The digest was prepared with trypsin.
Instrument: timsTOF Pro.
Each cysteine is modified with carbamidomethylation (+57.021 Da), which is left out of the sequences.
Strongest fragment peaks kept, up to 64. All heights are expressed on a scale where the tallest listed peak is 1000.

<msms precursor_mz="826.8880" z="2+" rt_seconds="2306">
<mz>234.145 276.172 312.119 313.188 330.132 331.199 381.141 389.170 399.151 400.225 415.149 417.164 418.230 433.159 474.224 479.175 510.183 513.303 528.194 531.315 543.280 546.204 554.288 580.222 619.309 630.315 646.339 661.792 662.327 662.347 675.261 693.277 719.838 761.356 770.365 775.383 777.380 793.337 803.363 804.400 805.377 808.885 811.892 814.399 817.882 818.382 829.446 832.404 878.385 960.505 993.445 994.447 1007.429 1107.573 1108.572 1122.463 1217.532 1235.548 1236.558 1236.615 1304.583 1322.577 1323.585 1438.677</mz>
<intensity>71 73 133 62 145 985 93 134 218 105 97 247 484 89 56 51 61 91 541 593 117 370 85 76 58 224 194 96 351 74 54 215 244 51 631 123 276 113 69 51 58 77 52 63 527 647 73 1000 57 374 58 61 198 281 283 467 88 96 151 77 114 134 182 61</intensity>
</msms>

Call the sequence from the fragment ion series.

Charge 2+ and m/z 826.8880 put the neutral mass of the precursor at 1651.761 Da.

The y series goes from the C-terminus, and its starting value is water plus a proton (19.018):
y2 234.145: +215.127 = a gap that fits K + S (order open)
y3 331.199: +97.054 = P
y4 418.230: +87.031 = S
y5 531.315: +113.085 = L/I
y6 646.339: +115.024 = D
y7 775.383: +129.044 = E
y8 832.404: +57.021 = G
y9 960.505: +128.101 = K
y10 1107.573: +147.068 = F
y11 1236.615: +129.042 = E
y13 1438.677: +202.062 = a gap that fits A + M, or D + S (order open)
Final y -> MH+: 214.09 = a gap that fits D + V (order open)

b series | from N-terminus | start H+ (1.007):
b(n) 330.132: +329.125 = a gap, left open
b(n) 417.164: +87.032 = S
b(n) 546.204: +129.040 = E
b(n) 693.277: +147.073 = F
b(n) 878.385: +185.108 = a gap that fits G + K (order open)
b(n) 1007.429: +129.044 = E
b(n) 1122.463: +115.034 = D
b(n) 1235.548: +113.085 = L/I
b(n) 1322.577: +87.029 = S
Difference between MH+ less water and the last b ion: 312.18 = a gap, left open

Between the cleavages of b 330.132 and y 1438.677, by the precursor mass: 115.03 = D

Together the steps give {214.09}DSEFKGEDLSP{215.127}, with each open stretch written as its mass. L = Leu or Ile.

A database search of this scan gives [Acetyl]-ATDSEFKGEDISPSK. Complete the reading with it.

Gap 214.09 -> [Acetyl]-AT (214.095)
Gap 215.127 -> SK (215.127)
Its calculated mass is 1651.758 Da, and the precursor gives 1651.761.

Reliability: 0.99
Interpreted peaks:
234.145	y2
331.199	y3
418.230	y4
531.315	y5
646.339	y6
775.383	y7
832.404	y8
960.505	y9
1107.573	y10
554.288	y10^2+
1236.615	y11
662.327	y12^2+
1438.677	y13
719.838	y13^2+
770.365	y14^2+
330.132	b3
417.164	b4
546.204	b5
693.277	b6
878.385	b8
1007.429	b9
1122.463	b10
1235.548	b11
1322.577	b12
661.792	b12^2+
313.188	y3-H2O
400.225	y4-H2O
513.303	y5-H2O
814.399	y8-H2O
761.356	y14-H2O^2+
312.119	b3-H2O
399.151	b4-H2O
528.194	b5-H2O
675.261	b6-H2O
803.363	b7-H2O
1217.532	b11-H2O
1304.583	b12-H2O
389.170	a4
817.882	p-H2O^2+
818.382	p-NH3^2+
276.172	internal FK
433.159	internal TDSE
479.175	internal DSEF
1108.572	y10 isotope
1323.585	b12 isotope